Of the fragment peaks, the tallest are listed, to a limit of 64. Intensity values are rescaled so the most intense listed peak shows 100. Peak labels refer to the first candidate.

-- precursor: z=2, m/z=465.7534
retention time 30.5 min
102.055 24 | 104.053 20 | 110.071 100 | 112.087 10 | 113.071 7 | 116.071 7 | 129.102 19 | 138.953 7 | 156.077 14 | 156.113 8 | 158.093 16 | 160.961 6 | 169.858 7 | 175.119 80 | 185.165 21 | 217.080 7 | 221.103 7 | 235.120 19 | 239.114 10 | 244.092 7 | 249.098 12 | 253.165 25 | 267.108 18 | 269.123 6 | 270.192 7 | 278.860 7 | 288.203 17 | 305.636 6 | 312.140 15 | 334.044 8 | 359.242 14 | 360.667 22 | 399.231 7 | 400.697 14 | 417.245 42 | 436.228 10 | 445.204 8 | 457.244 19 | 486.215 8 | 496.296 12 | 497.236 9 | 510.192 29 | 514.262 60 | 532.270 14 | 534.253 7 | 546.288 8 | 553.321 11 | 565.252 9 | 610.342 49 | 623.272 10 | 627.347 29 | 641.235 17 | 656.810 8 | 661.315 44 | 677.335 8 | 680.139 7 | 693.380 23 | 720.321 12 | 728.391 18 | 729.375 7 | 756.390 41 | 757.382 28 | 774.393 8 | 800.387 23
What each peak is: y1 (175.119); y3 (417.245); y4 (532.270); y5 (661.315); b2 (270.192); b3 (399.231); b4 (514.262); b5 (627.347); b6 (756.390); y1-NH3 (158.093); y6-NH3 (800.387); y6-NH3^2 (400.697); b2-NH3 (253.165); b4-NH3 (497.236); a6 (728.391); precursor-NH3^2 (457.244); imm. E (102.055); imm. R-NH3 (112.087)
Rank 1: LREDLER
How sure: likely
Measured neutral mass: 929.492 Da

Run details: This one is from Mus musculus. The protein sample was treated with trypsin for digestion. The mass spectrometer used was Orbitrap Exploris 480, with HCD as the fragmentation method.